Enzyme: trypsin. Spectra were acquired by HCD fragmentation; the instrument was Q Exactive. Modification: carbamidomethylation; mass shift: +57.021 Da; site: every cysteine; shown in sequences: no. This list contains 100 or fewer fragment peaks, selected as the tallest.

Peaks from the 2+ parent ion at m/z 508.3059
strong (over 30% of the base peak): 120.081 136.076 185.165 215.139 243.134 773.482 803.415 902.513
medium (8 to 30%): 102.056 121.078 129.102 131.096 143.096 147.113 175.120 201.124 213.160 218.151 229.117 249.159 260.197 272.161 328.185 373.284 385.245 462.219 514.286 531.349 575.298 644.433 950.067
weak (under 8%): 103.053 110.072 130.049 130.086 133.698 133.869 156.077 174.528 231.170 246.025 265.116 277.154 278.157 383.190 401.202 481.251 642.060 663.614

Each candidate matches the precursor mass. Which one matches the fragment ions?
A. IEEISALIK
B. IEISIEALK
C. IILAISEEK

A = IEEISALIK. In terms of matched b and y ions, the counts are 8 for A, 5 for B and 2 for C.

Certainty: confident, 99%
Ions assigned:
- imm E, 102.056
- y(1)-H2O, 129.102
- y(1)-NH3, 130.086
- y(1), 147.113
- a(2), 215.139
- b(2), 243.134
- y(2), 260.197
- int ISA, 272.161
- y(3), 373.284
- int ISAL, 385.245
- int EISA, 401.202
- y(5), 531.349
- y(6), 644.433
- y(7), 773.482
- y(8), 902.513